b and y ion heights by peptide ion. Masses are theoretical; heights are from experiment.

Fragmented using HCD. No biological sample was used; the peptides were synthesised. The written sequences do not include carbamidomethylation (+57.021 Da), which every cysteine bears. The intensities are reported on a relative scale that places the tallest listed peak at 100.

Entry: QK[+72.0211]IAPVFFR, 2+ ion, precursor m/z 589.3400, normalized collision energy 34
849.498:100% <y7+>
665.377:90% <y5+>
736.414:82% <y6+>
175.119:27% <y1+>
329.182:23% <b2+>
333.192:10% <y5++>
469.256:8% <y3+>
1049.614:7% <y8+>
322.187:6% <y2+>
568.324:5% <y4+>
442.266:5% <b3+>

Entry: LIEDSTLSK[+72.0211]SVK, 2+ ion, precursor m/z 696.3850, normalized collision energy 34
1165.595:100% <y10+>
620.361:42% <y5+>
1036.552:39% <y9+>
227.175:30% <b2+>
921.525:29% <y8+>
147.113:26% <y1+>
733.445:25% <y6+>
834.493:20% <y7+>
333.213:18% <y3+>
533.329:14% <y4+>
1278.679:9% <y11+>
471.245:5% <b4+>

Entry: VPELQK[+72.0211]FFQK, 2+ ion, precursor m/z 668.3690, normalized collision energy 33
767.430:100% <b6+>
618.835:36% <y9++>
1010.567:33% <y7+>
1139.609:27% <y8+>
147.113:27% <y1+>
197.128:21% <b2+>
769.424:18% <y5+>
275.171:15% <y2+>
1236.662:12% <y9+>
897.483:12% <y6+>

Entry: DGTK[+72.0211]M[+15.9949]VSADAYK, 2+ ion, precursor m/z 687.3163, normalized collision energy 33
654.309:100% <y6+>
753.378:91% <y7+>
147.113:82% <y1+>
900.413:69% <y8+>
310.176:44% <y2+>
381.213:40% <y3+>
550.768:31% <y9++>
567.277:26% <y5+>
1100.529:20% <y9+>
496.240:18% <y4+>
173.056:15% <b2+>
621.255:13% <b5+>
274.103:9% <b3+>
720.323:7% <b6+>

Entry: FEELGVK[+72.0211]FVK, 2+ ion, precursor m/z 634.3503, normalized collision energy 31
277.118:100% <b2+>
749.456:65% <y6+>
991.582:49% <y8+>
406.161:41% <b3+>
862.540:36% <y7+>
593.366:31% <y4+>
393.250:24% <y3+>
147.113:23% <y1+>
692.434:14% <y5+>
246.181:12% <y2+>
1120.625:8% <y9+>
431.773:3% <y7++>
519.245:3% <b4+>
375.231:2% <y6++>
576.266:1% <b5+>
675.335:1% <b6+>
561.297:1% <b9++>
875.451:1% <b7+>
438.229:1% <b7++>
346.721:1% <y5++>